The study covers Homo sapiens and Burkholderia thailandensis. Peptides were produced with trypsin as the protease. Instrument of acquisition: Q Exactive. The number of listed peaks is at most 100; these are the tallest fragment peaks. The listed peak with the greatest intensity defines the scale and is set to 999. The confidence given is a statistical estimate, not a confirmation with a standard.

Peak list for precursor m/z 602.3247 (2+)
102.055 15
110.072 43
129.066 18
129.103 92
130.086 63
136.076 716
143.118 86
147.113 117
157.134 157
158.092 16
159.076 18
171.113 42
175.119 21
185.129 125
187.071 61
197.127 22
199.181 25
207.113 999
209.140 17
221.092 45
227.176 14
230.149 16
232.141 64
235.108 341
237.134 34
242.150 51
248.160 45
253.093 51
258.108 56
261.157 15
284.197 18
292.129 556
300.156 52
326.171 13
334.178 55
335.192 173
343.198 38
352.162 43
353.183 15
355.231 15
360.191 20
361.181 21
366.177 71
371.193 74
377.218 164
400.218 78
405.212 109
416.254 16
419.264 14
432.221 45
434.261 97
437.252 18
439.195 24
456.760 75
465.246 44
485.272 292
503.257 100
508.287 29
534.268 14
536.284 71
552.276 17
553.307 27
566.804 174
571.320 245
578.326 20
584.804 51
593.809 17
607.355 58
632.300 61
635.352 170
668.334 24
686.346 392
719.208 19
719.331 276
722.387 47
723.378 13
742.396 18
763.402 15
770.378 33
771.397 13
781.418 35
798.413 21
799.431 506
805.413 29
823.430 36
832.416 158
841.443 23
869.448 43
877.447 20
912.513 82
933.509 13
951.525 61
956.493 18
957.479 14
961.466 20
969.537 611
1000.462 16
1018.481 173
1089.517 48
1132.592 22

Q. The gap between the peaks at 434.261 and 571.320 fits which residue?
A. Spacing 137.059 -> histidine (H), residue mass 137.059.

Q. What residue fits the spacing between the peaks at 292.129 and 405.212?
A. The residue matching the gap of 113.083 is leucine or isoleucine (L/I), residue mass 113.084.

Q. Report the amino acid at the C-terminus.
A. Lysine, written K.

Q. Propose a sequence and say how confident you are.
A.
1. AYGLIDHVSTK - 99%

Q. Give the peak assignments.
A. [(207.113, "a2"), (136.076, "Y immonium"), (969.537, "y9"), (292.129, "b3"), (799.431, "y7"), (686.346, "y6"), (235.108, "b2"), (485.272, "y9^2"), (571.320, "y5"), (566.804, "y10^2"), (335.192, "y3"), (377.218, "a4"), (147.113, "y1"), (405.212, "b4"), (434.261, "y4"), (129.103, "y1-18"), (143.118, "internal GL-28"), (912.513, "y8"), (400.218, "y7^2"), (456.760, "y8^2"), (366.177, "internal IDH"), (130.086, "y1-17"), (951.525, "y9-18"), (334.178, "internal YGL"), (253.093, "internal DH"), (248.160, "y2"), (221.092, "internal YG"), (465.246, "internal IDHV"), (869.448, "b8"), (352.162, "internal DHV"), (110.072, "H immonium"), (171.113, "internal GL"), (781.418, "y7-18"), (237.134, "internal HV"), (770.378, "b7"), (553.307, "y5-18"), (199.181, "internal LI-28"), (668.334, "y6-18"), (439.195, "internal DHVS"), (1132.592, "y10"), (284.197, "internal GLI"), (209.140, "internal HV-28"), (593.809, "p-17^2"), (230.149, "y2-18"), (416.254, "y4-18"), (227.176, "internal LI")]

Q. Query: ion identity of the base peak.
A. Peak at m/z 207.113, assigned a2: the first 2 residues (AY), charge 1+, minus CO.